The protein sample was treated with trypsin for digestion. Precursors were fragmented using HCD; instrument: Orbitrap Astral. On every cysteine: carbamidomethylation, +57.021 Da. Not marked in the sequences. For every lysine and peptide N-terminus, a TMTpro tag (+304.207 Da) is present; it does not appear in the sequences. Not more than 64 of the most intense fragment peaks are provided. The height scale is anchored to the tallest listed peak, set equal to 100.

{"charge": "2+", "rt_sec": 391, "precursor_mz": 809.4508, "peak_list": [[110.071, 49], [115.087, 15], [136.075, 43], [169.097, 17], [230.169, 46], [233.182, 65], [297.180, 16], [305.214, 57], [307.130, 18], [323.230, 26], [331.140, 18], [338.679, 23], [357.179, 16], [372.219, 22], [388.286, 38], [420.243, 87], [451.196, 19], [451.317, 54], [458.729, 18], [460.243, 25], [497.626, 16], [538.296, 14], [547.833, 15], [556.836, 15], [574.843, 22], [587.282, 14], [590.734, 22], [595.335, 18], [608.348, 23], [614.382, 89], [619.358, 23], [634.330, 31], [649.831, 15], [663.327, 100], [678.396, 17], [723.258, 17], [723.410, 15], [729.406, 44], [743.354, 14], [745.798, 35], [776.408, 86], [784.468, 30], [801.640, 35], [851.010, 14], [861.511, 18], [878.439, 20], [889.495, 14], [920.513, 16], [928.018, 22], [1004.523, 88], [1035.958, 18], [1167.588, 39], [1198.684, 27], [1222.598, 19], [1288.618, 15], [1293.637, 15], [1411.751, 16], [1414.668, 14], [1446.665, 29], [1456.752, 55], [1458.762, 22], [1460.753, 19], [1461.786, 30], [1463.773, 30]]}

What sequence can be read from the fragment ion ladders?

Precursor m/z 809.4508, charge 2+, neutral mass 1616.887 Da.

y-ion ladder, read starting at the C-terminus, from H2O plus a proton (19.018):
y1 451.317: +432.299 = K(+304.21)
y2 614.382: +163.065 = Y
y3 729.406: +115.024 = D
Remainder from the last y ion to MH+: 888.49 = residues left unassigned

Beginning at a proton (1.007), read the b ions from the N-terminus:
b1 420.243: +419.236 = D with the terminal +304.21
b3 663.327: +243.084 = a gap consistent with D + Q, or E + N, or G + W
b4 776.408: +113.081 = L/I
b5 889.495: +113.087 = L/I
b6 1004.523: +115.028 = D
b7 1167.588: +163.065 = Y
From the final b ion to the whole peptide (MH+ minus water): 432.30 = K(+304.21)

These steps get as far as D<243.084>LLDYK, leaving the gaps open. Leu and Ile weigh the same, so both are written L.

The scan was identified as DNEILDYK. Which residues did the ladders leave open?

243.084: NE, 243.086 by calculation
Total: 1616.891 Da calculated, 1616.887 Da from the precursor.

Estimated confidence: firm
Identified fragments:
136.08: imm. Y
305.21: whole tag
357.18: NEI internal
420.24: b1
451.32: y1
614.38: y2
663.33: b3
729.41: y3
776.41: b4
889.50: b5
1004.52: b6
1167.59: b7
1198.68: y7